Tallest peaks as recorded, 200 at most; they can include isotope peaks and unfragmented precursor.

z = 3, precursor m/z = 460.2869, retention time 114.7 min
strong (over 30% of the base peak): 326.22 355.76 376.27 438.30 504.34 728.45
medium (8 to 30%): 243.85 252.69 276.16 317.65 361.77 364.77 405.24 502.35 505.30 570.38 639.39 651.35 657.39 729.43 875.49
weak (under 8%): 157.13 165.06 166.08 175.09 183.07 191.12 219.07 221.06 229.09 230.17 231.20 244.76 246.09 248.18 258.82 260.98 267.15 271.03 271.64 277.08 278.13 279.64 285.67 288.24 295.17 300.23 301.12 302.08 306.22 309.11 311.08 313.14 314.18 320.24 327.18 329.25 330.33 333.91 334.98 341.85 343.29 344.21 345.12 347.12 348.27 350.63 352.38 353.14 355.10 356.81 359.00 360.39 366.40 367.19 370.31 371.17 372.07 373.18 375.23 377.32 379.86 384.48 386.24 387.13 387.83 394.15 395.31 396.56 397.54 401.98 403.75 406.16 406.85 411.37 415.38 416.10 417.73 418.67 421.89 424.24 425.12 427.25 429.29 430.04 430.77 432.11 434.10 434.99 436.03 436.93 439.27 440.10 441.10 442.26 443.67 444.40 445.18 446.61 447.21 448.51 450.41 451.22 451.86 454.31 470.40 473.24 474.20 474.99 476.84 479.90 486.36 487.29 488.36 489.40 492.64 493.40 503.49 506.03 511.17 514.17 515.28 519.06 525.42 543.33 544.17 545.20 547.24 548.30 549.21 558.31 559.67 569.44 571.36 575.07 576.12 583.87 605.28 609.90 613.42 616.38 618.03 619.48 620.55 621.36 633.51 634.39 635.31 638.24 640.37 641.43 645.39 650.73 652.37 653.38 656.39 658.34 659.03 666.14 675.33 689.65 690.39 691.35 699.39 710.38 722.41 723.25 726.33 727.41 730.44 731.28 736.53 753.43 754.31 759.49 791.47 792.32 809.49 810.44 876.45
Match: (+229.16)-NLISAFQK(+229.16) (confidence 0.99)
Modifications: a TMT 6/10/11-plex tag on the N-terminus and a TMT 6/10/11-plex tag on K8
Chemical formula: C58[13C]8H109N13[15N]2O16
Calculated mass: 1377.8386 Da
Mass error: +0.2 ppm
Share of listed intensity explained: 84%
Bond coverage: 5 of 7
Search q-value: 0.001
From protein: SH2 domain-containing protein 1A (SH2D1A, O60880)
Species: Homo sapiens
Neutral mass: 1377.839 Da
Identified fragments: 252.69 (y2^2), 320.24 (b4-18^2), 326.22 (y3^2), 329.25 (b4^2), 355.76 (b5-18^2), 361.77 (y4^2), 364.77 (b5^2), 376.27 (y1), 377.32 (y1 13C), 405.24 (y5^2), 438.30 (b6^2), 454.31 (precursor-18^3), 486.36 (y2-18), 487.29 (y2-17), 488.36 (y2-17 13C), 502.35 (b7^2), 504.34 (y2), 505.30 (y2 13C), 570.38 (b3), 571.36 (b3 13C), 634.39 (y3-17), 635.31 (y3-17 13C), 639.39 (b4-18), 640.37 (b4-18 13C), 651.35 (y3), 652.37 (y3 13C), 657.39 (b4), 658.34 (b4 13C), 710.38 (b5-18), 728.45 (b5), 729.43 (b5 13C), 809.49 (y5), 810.44 (y5 13C), 875.49 (b6), 876.45 (b6 13C)

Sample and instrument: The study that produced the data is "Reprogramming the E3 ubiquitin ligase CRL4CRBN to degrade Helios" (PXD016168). The sample was taken from Homo sapiens. Digest: trypsin. Instrument = Orbitrap Fusion Lumos; fragmentation = CID. Expect fragment mass errors of up to 0.5 m/z.